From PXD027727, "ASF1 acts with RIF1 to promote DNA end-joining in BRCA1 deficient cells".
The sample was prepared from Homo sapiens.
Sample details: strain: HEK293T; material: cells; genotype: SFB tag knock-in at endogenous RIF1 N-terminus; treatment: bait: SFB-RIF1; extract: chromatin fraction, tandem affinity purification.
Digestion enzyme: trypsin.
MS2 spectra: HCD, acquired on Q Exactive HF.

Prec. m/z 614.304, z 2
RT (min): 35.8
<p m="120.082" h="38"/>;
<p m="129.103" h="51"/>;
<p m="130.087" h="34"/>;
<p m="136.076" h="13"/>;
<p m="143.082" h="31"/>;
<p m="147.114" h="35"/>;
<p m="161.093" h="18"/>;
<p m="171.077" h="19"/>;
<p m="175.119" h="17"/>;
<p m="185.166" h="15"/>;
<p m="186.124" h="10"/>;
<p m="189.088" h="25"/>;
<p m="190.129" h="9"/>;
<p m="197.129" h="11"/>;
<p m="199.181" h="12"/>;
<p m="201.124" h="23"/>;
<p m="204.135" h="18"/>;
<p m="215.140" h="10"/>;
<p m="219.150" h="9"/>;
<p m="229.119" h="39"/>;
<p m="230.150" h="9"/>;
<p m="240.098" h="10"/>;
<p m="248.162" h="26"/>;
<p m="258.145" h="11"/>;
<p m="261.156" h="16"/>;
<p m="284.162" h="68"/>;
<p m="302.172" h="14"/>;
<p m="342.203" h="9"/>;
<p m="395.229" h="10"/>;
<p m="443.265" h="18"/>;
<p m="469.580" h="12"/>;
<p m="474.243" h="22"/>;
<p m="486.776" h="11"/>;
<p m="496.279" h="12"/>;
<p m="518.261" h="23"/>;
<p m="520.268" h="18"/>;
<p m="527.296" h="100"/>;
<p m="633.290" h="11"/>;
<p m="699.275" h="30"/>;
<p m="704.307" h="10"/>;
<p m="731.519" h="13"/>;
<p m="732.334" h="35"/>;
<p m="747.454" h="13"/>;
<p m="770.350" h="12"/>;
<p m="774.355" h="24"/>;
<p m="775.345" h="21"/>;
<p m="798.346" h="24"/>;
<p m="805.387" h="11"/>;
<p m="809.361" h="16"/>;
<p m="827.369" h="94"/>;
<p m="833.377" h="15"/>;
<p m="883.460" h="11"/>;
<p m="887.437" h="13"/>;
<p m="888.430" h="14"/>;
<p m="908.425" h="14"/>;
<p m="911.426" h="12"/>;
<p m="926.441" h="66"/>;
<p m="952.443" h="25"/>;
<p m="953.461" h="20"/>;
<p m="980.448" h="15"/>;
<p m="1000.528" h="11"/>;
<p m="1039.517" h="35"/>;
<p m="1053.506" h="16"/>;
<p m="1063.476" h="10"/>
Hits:
1) STLVGHDTFTK and a sodium ion in place of a proton (+21.982 Da), position not fixed by the fragments	90%
From protein: Streptavidin (P22629)
Residues: 146-156
Marked peaks: 120.082 (imm F); 129.103 (y1-H2O); 130.087 (y1-NH3); 147.114 (y1); 161.093 (a2); 171.077 (b2-H2O); 189.088 (b2); 197.129 (int TL-H2O); 215.140 (int TL); 230.150 (y2-H2O); 248.162 (y2); 284.162 (b3-H2O); 302.172 (b3); 395.229 (y3); 496.279 (y4); 520.268 (y9(2+)); 633.290 (y5); 732.334 (b7); 770.350 (y6); 805.387 (a8); 809.361 (y7-H2O); 827.369 (y7); 833.377 (b8); 908.425 (y8-H2O); 926.441 (y8); 980.448 (b9); 1039.517 (y9); 1063.476 (b10-H2O)